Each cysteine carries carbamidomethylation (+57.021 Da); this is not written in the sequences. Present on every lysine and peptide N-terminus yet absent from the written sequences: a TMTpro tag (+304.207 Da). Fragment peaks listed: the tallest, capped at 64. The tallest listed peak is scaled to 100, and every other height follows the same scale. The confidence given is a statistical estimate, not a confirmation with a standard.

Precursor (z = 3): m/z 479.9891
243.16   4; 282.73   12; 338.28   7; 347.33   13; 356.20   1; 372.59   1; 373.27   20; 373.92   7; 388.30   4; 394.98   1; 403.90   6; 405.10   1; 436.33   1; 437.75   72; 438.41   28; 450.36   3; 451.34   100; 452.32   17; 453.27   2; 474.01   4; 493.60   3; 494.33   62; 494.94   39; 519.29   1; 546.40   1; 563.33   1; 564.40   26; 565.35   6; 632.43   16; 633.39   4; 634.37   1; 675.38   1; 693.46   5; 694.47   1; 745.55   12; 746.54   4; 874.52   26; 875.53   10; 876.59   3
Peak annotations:
  451.34 y1
  564.40 y2
  282.73 y2++
  693.46 y3
  347.33 y3++
  403.90 y4++
  632.43 b3
  745.55 b4
  373.27 b4++
  874.52 b5
  437.75 b5++
  494.33 b6++
  474.01 precursor-H2O+++
  452.32 y1 iso1
  565.35 y2 iso1
  633.39 b3 iso1
  694.47 y3 iso1
  746.54 b4 iso1
  875.53 b5 iso1
Peptide call: ITLLELK [favoured, 75%]; alternatively ILTIEIK [outside chance, 25%]
Another sequence also explains some of the peaks.
Observed mass: 1436.945 Da

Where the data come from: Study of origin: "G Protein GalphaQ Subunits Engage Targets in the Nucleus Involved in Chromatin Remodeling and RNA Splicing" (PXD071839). The sample is from Homo sapiens. Sample details: strain: HEK293A; material: cells; extract: streptavidin pulldown of biotinylated proteins; multiplexed conditions: Galphaq(Q209L)-TurboID, Galphaq(wild type)-TurboID, TurboID-CaaX control. The protease used was trypsin. Fragmentation: CID; instrument: Orbitrap Fusion. Fragment tolerance: 0.5 m/z.